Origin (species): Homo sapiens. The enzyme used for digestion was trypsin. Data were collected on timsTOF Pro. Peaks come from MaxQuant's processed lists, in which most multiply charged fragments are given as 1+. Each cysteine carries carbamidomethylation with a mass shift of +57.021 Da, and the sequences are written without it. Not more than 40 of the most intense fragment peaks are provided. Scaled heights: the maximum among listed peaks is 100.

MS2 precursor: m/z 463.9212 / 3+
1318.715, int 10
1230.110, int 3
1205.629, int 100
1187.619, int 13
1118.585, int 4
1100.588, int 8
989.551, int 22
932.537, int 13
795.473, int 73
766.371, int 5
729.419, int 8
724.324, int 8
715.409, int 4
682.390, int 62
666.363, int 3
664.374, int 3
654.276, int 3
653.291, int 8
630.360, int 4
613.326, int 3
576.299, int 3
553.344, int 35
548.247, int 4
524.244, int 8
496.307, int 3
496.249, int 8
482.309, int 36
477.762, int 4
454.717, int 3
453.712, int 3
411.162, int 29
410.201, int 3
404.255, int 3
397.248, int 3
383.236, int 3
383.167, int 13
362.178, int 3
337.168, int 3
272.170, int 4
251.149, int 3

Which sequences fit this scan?
AISEGHLEAPLPR [very strong, 99%]

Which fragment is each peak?
251.15 int HL, 272.17 y2, 410.20 b8-H2O 2+, 411.16 int SEGH, 482.31 y4, 553.34 y5, 664.37 y6-H2O, 682.39 y6, 795.47 y7, 932.54 y8, 989.55 y9, 1118.59 b11, 1187.62 y11-H2O, 1205.63 y11, 1318.72 y12

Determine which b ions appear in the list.
b11.

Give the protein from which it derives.
Trafficking regulator of GLUT4 1 (TRARG1, Q8IXB3), residues 64 to 76.

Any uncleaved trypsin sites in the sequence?
The peptide contains none.